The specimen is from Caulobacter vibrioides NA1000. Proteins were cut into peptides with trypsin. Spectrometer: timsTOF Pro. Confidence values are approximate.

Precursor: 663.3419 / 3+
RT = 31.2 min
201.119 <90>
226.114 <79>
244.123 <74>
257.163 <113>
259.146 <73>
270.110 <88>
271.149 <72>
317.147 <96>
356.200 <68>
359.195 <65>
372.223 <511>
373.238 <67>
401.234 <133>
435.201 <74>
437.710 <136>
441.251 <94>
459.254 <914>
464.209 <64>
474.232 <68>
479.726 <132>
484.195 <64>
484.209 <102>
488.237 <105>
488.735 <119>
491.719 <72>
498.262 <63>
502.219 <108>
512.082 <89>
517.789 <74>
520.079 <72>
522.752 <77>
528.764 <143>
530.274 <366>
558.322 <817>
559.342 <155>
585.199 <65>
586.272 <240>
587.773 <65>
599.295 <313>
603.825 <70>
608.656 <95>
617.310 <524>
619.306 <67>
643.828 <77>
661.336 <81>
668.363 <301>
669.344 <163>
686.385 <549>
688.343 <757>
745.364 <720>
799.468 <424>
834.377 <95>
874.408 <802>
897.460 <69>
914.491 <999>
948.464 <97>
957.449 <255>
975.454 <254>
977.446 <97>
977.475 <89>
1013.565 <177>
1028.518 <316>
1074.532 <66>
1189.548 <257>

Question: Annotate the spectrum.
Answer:
372.223 → y3 +PQK
459.254 → y4 +S
558.322 → y5 +V
686.385 → y6 +Q
799.468 → y7 +L
914.491 → y8 +D
1013.565 → y9 +V
401.234 → b3 +RLM
201.119 → b3²⁺
530.274 → b4 +E
617.310 → b5 +S
688.343 → b6 +A
745.364 → b7 +G
874.408 → b8 +E
437.710 → b8²⁺
975.454 → b9 +T
488.237 → b9²⁺
1074.532 → b10 +V
1189.548 → b11 +D
441.251 → y4-H2O
271.149 → y5-NH3²⁺
668.363 → y6-H2O
897.460 → y8-NH3
599.295 → b5-H2O
957.449 → b9-H2O
479.726 → b9-NH3²⁺
528.764 → b10-H2O²⁺
586.272 → b11-H2O²⁺
373.238 → a3
488.735 → b9²⁺ M+1

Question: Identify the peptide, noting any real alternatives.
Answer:
- RLMESAGETVDLQVSPQK - 99%

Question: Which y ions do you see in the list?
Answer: y3, y4, y5, y6, y7, y8 and y9.

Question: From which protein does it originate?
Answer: Beta sliding clamp (dnaN, B8GXP6), residues 211 to 228.

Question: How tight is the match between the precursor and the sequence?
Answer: With a calculated m/z of 663.3421, the error comes to -0.3 ppm.

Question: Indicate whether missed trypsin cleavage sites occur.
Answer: The chain stayed uncut after R1, which makes 1.